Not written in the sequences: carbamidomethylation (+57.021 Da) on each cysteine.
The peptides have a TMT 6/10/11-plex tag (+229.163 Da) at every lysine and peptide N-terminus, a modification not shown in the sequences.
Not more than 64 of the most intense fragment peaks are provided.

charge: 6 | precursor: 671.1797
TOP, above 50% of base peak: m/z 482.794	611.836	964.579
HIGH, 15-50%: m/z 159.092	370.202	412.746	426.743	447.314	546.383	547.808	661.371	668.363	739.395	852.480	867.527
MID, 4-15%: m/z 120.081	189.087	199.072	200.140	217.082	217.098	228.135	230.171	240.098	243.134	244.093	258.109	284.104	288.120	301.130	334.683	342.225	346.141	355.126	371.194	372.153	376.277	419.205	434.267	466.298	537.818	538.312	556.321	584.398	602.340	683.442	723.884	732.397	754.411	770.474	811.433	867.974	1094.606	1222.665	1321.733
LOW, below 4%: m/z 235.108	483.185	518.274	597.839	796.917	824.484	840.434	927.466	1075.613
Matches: {"VHSDAILEQVWNIFSEASSSEQDQQPPSHVAK": "99%"}
Molecular formula: C171[13C]8H275N45[15N]2O58 | Monoisotopic mass: 4021.0223 Da | Error: +3.0 ppm | Bond coverage: 21 of 31 | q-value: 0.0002 | Precursor neutral mass: 4021.035 Da | Residues whose order the peaks leave open: V1-H2, S3-D4, L7-E8, F14-A17, Q22-Q25
Fragment annotation:
m/z 376.277: y1
m/z 447.314: y2
m/z 546.383: y3
m/z 683.442: y4
m/z 342.225: y4++
m/z 770.474: y5
m/z 867.527: y6
m/z 434.267: y6++
m/z 964.579: y7
m/z 482.794: y7++
m/z 732.397: y11++
m/z 796.917: y12++
m/z 840.434: y13++
m/z 927.466: y15++
m/z 466.298: b2
m/z 668.363: b4
m/z 334.683: b4++
m/z 739.395: b5
m/z 370.202: b5++
m/z 852.480: b6
m/z 426.743: b6++
m/z 1094.606: b8
m/z 547.808: b8++
m/z 1222.665: b9
m/z 611.836: b9++
m/z 1321.733: b10
m/z 661.371: b10++
m/z 754.411: b11++
m/z 811.433: b12++
m/z 867.974: b13++
m/z 1075.613: y8-NH3
m/z 537.818: y8-H2O++
m/z 538.312: y8-NH3++
m/z 602.340: y9-NH3++
m/z 723.884: y11-NH3++
m/z 824.484: a6
m/z 189.087: internal SE-CO
m/z 199.072: internal SE-H2O
m/z 200.140: internal QV-CO
m/z 217.082: internal SE
m/z 217.098: internal FS-H2O
m/z 228.135: internal QV
m/z 235.108: internal FS
m/z 240.098: internal EQ-H2O
m/z 243.134: internal LE
m/z 244.093: internal QD
m/z 258.109: internal EQ
m/z 288.120: internal SEA
m/z 301.130: internal WN
m/z 371.194: internal LEQ
m/z 372.153: internal QDQ
m/z 419.205: internal PPSH
m/z 518.274: internal PPSHV
m/z 120.081: imm(F)
m/z 159.092: imm(W)
m/z 230.171: whole tag

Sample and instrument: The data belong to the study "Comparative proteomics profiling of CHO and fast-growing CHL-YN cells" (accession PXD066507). Sample from Cricetulus griseus. Sample conditions: tmt channels: CHO-K1-IgG cells, CHL-YN-IgG cells, lung tissue (triplicates); fraction: 12. Enzyme: trypsin. The instrument was Orbitrap Fusion Lumos, and the fragmentation method was HCD.